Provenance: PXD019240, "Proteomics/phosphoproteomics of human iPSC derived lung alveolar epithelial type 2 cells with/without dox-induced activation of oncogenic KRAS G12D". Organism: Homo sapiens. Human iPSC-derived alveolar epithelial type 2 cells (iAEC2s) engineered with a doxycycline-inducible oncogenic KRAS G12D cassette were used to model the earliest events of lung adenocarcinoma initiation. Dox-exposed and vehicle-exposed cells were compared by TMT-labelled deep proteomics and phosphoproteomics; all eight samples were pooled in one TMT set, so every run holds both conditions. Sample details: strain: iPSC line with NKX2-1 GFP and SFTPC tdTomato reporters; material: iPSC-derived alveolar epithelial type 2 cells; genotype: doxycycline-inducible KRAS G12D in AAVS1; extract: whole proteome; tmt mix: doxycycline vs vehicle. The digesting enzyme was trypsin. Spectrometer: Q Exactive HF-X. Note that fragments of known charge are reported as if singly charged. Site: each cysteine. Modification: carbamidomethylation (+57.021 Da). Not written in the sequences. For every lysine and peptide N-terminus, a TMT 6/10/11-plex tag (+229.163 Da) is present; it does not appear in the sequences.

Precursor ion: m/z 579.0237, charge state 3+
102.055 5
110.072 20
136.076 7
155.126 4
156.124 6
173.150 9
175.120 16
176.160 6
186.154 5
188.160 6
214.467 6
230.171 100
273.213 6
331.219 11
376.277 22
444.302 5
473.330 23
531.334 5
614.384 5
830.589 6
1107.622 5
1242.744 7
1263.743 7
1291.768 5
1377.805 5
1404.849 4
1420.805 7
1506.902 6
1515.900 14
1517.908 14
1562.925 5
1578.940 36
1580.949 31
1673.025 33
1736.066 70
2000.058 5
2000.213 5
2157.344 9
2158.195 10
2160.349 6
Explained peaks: [(376.277, "y1"), (473.330, "y2"), (830.589, "y3"), (1291.768, "y8"), (1404.849, "y9"), (331.219, "b1"), (444.302, "b2"), (531.334, "b3"), (102.055, "Imm-E"), (230.171, "tag ion")]
Peptide candidates:
* TLSSASEKPK: 90%
Modified residues: only the fixed ones
Chemical formula: C68[13C]12H138N15[15N]3O23
Bond coverage: 6 of 9
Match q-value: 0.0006
Measured neutral mass: 1734.049 Da
Order not fixed by the main ion series: S4-E7